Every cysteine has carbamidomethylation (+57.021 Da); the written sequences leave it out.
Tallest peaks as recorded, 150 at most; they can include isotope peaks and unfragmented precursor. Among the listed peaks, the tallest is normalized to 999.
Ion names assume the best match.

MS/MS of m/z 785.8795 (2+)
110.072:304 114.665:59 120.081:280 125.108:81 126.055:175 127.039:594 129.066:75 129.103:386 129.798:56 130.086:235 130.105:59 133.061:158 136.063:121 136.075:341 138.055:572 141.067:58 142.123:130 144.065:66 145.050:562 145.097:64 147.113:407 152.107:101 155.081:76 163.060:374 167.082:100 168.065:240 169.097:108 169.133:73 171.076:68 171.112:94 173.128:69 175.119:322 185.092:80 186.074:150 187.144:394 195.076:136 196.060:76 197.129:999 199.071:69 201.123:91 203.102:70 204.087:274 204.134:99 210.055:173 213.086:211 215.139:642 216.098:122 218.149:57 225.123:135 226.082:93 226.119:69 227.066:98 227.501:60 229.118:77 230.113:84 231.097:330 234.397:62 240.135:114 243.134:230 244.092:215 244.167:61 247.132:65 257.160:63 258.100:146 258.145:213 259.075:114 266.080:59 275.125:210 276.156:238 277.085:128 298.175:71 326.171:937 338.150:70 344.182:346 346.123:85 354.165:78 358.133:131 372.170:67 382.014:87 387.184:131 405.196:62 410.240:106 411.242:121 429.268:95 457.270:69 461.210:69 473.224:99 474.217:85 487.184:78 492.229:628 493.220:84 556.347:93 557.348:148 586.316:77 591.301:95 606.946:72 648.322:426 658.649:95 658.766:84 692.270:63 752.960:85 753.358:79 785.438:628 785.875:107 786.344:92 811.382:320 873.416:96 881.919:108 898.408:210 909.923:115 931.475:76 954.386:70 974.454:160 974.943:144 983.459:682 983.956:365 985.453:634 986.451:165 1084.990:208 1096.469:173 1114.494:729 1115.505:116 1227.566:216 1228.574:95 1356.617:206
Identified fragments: b2-H2O at 197.129; b3-H2O at 326.171; y10 at 1114.494; b2 at 215.139; y9 at 985.453; y4 at 492.229; y6 at 648.322; y1 at 147.113; a2 at 187.144; y1-H2O at 129.103; b3 at 344.182; imm Y at 136.075; internal TE at 231.097; y7 at 811.382; y2 at 276.156; y1-NH3 at 130.086; internal EI at 243.134; y11 at 1227.566; y2-H2O at 258.145; internal TE-H2O at 213.086; y8 at 898.408; y12 at 1356.617; y10-H2O at 1096.469; y9 iso1 at 986.451; internal EI-H2O at 225.123; y3-H2O at 387.184; y10 iso1 at 1115.505; precursor²⁺ at 785.875; internal TEIE at 473.224; y5 at 591.301; a4 at 429.268; y11 iso1 at 1228.574; internal SEE at 346.123; y4-H2O at 474.217; y9²⁺ at 493.220; b5 at 586.316; internal TE-CO at 203.102; b4 at 457.270; y3 at 405.196; y1-H2O iso1 at 130.105
Top hit: LTEIESSYGVSEEK
Match confidence: 99%
Elemental formula: C67H107N15O28
Calculated mass: 1569.7410 Da
Share of listed intensity explained: 47%
Bonds covered: 12 of 13
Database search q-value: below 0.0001
Protein match: Rab3 GTPase-activating protein catalytic subunit (rbg-1, Q93538)
Measured neutral mass: 1569.744 Da
Order not fixed by the main ion series: L1-T2

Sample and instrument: The study's record names Caenorhabditis elegans and Homo sapiens. Digestion: trypsin. Spectra from Q Exactive HF, fragmentation method HCD.